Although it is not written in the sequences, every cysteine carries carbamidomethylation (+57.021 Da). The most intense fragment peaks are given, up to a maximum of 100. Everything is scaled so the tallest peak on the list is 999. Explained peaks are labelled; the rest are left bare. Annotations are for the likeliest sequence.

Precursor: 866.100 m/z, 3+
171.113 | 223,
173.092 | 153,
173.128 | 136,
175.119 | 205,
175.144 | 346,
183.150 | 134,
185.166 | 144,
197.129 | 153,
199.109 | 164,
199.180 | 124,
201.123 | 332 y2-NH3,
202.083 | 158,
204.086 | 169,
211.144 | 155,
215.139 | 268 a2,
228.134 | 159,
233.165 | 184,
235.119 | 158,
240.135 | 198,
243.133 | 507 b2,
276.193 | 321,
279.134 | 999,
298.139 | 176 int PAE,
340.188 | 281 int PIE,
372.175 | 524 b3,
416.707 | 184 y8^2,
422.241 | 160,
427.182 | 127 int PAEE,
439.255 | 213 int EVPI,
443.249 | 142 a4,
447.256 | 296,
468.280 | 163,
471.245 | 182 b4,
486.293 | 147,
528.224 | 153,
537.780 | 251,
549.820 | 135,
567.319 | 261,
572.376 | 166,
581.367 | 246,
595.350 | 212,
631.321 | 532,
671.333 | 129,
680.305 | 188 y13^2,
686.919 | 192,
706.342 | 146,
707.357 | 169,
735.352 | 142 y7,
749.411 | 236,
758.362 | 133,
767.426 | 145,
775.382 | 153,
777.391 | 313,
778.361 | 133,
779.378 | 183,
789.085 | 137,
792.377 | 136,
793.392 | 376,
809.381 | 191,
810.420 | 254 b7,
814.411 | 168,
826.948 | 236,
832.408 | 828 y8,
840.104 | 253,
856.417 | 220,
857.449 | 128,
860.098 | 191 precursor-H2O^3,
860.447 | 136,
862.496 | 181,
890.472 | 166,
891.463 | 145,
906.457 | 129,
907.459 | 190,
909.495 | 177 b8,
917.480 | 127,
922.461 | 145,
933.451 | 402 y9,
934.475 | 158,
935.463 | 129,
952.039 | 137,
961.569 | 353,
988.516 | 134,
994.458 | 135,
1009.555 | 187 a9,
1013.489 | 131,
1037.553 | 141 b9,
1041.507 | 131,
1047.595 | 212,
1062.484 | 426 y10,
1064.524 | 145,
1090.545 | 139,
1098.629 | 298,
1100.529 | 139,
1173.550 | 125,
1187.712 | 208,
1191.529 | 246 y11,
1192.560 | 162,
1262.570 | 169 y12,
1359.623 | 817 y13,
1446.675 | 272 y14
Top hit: IEEVPIEVQLSPAEETPTEEASAK
Match probability: 0.99
Mods: none; Formula: C112H182N26O44; Share of listed intensity explained: 33%; Cleavages seen: 14 of 23; Source protein: Fibrous sheath CABYR-binding protein (FSCB, A0A8U0RW20); Residues: 330-353; Precursor neutral mass: 2595.278 Da; Stretches of unproven order: I1-E2, P5-E7, T18-K24

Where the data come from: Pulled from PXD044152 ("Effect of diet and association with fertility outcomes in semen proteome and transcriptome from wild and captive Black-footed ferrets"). The sample was taken from Mustela nigripes. The peptides come from proteins digested with trypsin.